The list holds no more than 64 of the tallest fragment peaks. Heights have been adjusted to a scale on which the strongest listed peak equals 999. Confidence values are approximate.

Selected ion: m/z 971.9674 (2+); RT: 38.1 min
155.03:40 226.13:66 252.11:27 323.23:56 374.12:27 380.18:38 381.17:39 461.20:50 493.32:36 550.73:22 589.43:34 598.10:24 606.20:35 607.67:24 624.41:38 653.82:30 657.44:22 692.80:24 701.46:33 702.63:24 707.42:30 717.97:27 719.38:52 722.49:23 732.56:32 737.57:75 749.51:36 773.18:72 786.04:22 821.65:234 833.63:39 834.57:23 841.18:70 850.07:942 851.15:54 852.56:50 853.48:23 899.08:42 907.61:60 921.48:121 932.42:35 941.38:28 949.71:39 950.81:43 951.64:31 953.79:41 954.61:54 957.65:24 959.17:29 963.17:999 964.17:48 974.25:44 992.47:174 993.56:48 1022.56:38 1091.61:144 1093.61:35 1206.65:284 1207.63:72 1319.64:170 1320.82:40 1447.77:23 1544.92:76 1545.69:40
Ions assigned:
  374.12 y3
  461.20 y4
  589.43 y5
  749.51 y6
  921.48 y8
  992.47 y9
  1091.61 y10
  1206.65 y11
  1319.64 y12
  1447.77 y13
  1544.92 y14
  773.18 y14^2
  821.65 y15^2
  850.07 y16^2
  907.61 y17^2
  624.41 b6
  737.57 b7
  852.56 b8
  1022.56 b10
  1093.61 b11
  381.17 b4-H2O
  719.38 b7-H2O
  963.17 parent-H2O^2
  853.48 b8 M+1
  993.56 y9 M+1
  1207.63 y11 M+1
  1320.82 y12 M+1
Proposed peptide: EDGPPKLDVAATC[Carbamidomethyl]QSAQR (99%)
Elemental formula: C79H131N25O30S
Calculated mass: 1941.9214 Da
Precursor error: -0.6 ppm
Matched intensity: 75%
Backbone bonds with an ion: 15 of 17
Observed mass: 1941.920 Da
Order taken from the database: A16-R18

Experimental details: Taxon: Methylorubrum extorquens PA1. The proteins were cleaved with trypsin. Measured on Orbitrap Fusion (HCD). Low-resolution MS/MS; allow 0.5 m/z on fragment masses.